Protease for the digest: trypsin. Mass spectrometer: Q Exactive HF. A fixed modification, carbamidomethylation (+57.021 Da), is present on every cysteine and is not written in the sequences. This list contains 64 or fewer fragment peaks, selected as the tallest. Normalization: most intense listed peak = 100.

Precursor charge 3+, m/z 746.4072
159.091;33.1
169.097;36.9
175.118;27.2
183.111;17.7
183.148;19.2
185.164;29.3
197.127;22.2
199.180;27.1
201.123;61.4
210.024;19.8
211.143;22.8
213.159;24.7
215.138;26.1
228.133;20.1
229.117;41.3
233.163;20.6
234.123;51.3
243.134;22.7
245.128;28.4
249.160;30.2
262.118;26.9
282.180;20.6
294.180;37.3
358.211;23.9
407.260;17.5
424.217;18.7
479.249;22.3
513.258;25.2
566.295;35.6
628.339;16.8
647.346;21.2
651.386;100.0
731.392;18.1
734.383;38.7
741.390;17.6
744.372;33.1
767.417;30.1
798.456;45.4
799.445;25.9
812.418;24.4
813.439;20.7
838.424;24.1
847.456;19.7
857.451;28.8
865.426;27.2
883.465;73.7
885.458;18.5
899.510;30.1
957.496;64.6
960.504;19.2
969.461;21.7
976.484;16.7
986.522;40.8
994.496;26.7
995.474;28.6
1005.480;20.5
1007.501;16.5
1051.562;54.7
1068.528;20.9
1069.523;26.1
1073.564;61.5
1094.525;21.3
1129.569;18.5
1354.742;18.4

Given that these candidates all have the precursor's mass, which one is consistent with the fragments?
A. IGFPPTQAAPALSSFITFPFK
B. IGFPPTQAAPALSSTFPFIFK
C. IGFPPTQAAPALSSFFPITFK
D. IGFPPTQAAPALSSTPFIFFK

Answer: B
Compare the matched b and y ions: 10 for A, 13 for B, 10 for C and 11 for D.

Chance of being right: 0.99
Peak assignments: internal PAL at 282.180, y2 at 294.180, internal PFI at 358.211, y3 at 407.260, internal PPTQ at 424.217, internal PPTQAA at 566.295, y5 at 651.386, b7 at 741.390, y6 at 798.456, b8 at 812.418, b9 at 883.465, y7 at 899.510, y18++ at 960.504, y8 at 986.522, b11 at 1051.562, y9 at 1073.564, y12 at 1354.742